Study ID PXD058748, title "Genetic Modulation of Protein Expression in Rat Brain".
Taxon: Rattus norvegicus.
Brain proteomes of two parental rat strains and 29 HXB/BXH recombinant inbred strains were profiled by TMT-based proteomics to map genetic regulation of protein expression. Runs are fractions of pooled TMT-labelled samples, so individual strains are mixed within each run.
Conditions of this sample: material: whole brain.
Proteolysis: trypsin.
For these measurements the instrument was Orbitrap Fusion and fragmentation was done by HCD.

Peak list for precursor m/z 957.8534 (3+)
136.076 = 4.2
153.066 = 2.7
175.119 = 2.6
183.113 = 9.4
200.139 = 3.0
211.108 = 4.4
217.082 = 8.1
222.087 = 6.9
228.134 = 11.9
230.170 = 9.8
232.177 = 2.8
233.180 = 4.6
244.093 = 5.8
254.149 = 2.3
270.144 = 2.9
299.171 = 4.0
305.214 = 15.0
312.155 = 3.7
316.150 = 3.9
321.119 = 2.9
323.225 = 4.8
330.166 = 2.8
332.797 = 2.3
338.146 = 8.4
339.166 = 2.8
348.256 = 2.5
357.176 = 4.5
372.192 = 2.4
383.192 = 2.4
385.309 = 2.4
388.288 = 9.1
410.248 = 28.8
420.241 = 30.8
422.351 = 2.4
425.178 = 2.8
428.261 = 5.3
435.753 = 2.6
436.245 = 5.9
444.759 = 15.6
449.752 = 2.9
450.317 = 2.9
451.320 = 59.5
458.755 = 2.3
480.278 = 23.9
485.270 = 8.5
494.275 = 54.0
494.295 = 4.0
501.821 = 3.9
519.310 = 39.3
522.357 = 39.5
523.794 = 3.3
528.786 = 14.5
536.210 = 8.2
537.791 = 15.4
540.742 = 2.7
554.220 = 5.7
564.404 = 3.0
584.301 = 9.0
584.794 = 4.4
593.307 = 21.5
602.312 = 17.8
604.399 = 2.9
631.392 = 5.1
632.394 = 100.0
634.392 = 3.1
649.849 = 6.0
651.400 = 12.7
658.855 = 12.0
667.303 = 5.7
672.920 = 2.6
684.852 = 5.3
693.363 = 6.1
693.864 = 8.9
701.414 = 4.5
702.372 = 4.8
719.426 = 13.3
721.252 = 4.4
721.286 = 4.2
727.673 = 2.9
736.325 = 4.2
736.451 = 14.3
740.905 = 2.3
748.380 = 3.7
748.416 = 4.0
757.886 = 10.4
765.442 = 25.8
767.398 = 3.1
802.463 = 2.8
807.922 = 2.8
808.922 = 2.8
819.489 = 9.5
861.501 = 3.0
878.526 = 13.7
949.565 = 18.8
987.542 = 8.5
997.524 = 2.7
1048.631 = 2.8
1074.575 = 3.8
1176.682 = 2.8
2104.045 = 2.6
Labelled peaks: int QVA = 299.171, tag ion = 305.214, int SEL-H2O = 312.155, int SEV = 316.150, int SEL = 330.166, int EVQ-H2O = 339.166, int EVQ = 357.176, b1 = 420.241, y1 = 451.320, b2 = 519.310, y2 = 522.357, a3 = 604.399, b3 = 632.394, y3 = 651.400, b4-H2O = 701.414, b4 = 719.426, y4-NH3 = 748.416, y4 = 765.442, b5-CH4SO = 802.463, y5-NH3 = 861.501, y5 = 878.526, y6 = 949.565, b7-CH4SO = 987.542, y7 = 1048.631, b8-CH4SO = 1074.575, y8 = 1176.682
Best candidate: (tmtpro)-DVISM(ox)NASELSEVQVALNEAK(tmtpro) [0.90]
Modifications: a TMTpro tag on the N-terminus, oxidation on M5 and a TMTpro tag on K21
Formula: C110[13C]14H209N27[15N]4O43S
Backbone bonds with an ion: 12 of 20
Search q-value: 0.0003